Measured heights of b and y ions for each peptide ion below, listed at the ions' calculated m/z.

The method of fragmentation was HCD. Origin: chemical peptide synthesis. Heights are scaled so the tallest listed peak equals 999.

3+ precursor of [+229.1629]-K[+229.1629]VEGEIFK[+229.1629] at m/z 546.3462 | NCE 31
262.176	20	y2++
294.218	220	b1++
343.752	220	b2++
376.276	280	y1
408.273	789	b3++
436.784	150	b4++
501.305	999	b5++
523.344	679	y2
557.847	549	b6++
631.381	220	b7++
636.428	310	y3
686.497	20	b2
765.471	80	y4
815.539	50	b3
822.492	390	y5
951.535	180	y6
1001.603	140	b5
1050.603	120	y7
1114.687	80	b6
1261.756	50	b7

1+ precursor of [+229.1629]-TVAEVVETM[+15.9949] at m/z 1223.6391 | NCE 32
166.053	20	y1
267.101	30	y2
331.218	150	b1
430.286	220	b2
495.212	10	y4
501.323	230	b3
630.366	999	b4
729.434	949	b5
828.503	699	b6
957.545	529	b7
1058.593	210	b8

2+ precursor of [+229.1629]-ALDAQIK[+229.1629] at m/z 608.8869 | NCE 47
301.207	679	b1
376.276	500	y1
414.291	180	b2
489.360	220	y2
529.318	999	b3
600.355	290	b4
688.456	160	y4
728.414	260	b5
803.482	40	y5
841.498	40	b6